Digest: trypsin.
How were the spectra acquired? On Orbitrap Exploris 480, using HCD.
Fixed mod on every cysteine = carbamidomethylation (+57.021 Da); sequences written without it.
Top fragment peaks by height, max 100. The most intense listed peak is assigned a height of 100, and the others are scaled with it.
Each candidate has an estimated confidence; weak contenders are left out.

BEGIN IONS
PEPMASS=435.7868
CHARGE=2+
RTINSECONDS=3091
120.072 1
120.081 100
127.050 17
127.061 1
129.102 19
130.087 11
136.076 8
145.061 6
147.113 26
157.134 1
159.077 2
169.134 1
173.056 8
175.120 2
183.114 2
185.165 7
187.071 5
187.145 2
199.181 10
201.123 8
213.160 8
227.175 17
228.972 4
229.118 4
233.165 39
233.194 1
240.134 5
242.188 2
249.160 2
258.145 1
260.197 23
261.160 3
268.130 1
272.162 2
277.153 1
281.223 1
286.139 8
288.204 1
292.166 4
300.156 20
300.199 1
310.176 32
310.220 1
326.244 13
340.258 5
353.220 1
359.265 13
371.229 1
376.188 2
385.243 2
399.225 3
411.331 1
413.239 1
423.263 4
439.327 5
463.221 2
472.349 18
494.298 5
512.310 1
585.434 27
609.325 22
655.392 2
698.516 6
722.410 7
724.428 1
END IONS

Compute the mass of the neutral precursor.
The m/z less the proton mass (1.00728), all multiplied by 2, is 869.559 Da.

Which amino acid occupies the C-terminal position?
K, that is, lysine.

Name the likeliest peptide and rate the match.
GDILIVIK
Assignment confidence: confident
Alternatives: none in contention

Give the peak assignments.
147.113 → y1
260.197 → y2
359.265 → y3
472.349 → y4
585.434 → y5
698.516 → y6
173.056 → b2
286.139 → b3
399.225 → b4
512.310 → b5
129.102 → y1-18
130.087 → y1-17
242.188 → y2-18
268.130 → b3-18
494.298 → b5-18
145.061 → a2
258.145 → a3
371.229 → a4
326.244 → internal LIV
340.258 → internal ILI
439.327 → internal ILIV

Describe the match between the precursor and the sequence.
The calculated m/z is 435.7866, so the error is +0.5 ppm.

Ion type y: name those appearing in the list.
y1, y2, y3, y4, y5 and y6.

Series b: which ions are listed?
b2, b3, b4 and b5.

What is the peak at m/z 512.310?
The peak at m/z 512.310 comes from b5, that is, the first 5 residues (GDILI), charge 1+.